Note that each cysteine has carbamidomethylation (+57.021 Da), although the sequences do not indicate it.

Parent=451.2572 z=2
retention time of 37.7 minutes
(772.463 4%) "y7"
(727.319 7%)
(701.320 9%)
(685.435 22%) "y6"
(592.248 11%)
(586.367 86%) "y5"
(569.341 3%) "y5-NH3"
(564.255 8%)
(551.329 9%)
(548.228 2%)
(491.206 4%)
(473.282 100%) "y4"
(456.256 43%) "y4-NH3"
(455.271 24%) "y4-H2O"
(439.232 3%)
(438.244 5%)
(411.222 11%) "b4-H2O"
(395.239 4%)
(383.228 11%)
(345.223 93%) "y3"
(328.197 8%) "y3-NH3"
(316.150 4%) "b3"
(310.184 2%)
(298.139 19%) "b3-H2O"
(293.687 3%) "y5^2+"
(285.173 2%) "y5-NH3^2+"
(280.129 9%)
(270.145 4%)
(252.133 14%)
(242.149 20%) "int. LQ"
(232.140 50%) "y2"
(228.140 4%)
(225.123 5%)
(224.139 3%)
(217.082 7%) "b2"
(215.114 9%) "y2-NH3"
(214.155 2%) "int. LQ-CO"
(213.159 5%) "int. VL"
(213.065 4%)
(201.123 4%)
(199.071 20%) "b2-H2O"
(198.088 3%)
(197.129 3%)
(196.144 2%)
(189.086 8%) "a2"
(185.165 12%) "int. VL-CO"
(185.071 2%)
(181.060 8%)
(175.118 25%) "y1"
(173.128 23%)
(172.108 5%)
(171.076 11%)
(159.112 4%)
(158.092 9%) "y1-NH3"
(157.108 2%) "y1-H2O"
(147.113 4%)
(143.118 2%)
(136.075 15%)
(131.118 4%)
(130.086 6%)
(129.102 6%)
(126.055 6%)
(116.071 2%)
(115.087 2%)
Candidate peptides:
1) ESVLQLGR (0.99)
Mass error: -3.4 ppm | Cleavages seen: 7 of 7 | Taxon: Homo sapiens | Neutral mass: 900.500 Da

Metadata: The biological material was derived from Homo sapiens. For these spectra the fragmentation method was HCD.